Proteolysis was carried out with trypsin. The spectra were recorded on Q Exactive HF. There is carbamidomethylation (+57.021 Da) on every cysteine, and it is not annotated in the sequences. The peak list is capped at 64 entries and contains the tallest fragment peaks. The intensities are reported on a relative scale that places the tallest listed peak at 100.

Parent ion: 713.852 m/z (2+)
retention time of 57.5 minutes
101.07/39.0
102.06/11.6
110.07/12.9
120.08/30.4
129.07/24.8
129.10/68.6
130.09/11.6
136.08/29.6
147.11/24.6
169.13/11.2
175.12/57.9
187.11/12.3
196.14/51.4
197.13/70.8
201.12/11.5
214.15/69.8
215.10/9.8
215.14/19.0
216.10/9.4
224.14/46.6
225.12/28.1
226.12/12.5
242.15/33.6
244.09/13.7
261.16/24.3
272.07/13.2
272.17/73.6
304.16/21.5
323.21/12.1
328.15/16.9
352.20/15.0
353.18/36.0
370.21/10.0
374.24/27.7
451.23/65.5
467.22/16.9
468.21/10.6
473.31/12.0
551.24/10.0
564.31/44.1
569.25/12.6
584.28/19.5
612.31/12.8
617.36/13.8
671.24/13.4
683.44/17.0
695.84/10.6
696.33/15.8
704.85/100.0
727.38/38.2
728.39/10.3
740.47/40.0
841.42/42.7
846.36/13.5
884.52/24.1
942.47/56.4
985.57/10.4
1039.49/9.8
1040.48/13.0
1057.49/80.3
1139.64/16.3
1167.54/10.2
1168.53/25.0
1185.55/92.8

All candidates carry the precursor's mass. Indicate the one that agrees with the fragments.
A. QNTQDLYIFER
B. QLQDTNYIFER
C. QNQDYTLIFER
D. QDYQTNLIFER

B fits best. b and y ions matched in the spectrum: 5 for A, 11 for B, 4 for C and 5 for D.

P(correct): 99%
Peak assignments: {"y1": 175.12, "y2": 304.16, "y3": 451.23, "y4": 564.31, "y5": 727.38, "y6": 841.42, "y7": 942.47, "y8": 1057.49, "y9": 1185.55, "b2": 242.15, "b3": 370.21, "y8-H2O": 1039.49, "y8-NH3": 1040.48, "y9-H2O": 1167.54, "y9-NH3": 1168.53, "y9-H2O++": 584.28, "b2-H2O": 224.14, "b2-NH3": 225.12, "b3-H2O": 352.20, "b3-NH3": 353.18, "b4-H2O": 467.22, "b4-NH3": 468.21, "b5-NH3": 569.25, "b7-NH3": 846.36, "a1": 101.07, "a2": 214.15, "precursor-H2O++": 704.85, "internal TN": 216.10, "internal QD": 244.09, "imm. E": 102.06, "imm. F": 120.08, "imm. Y": 136.08}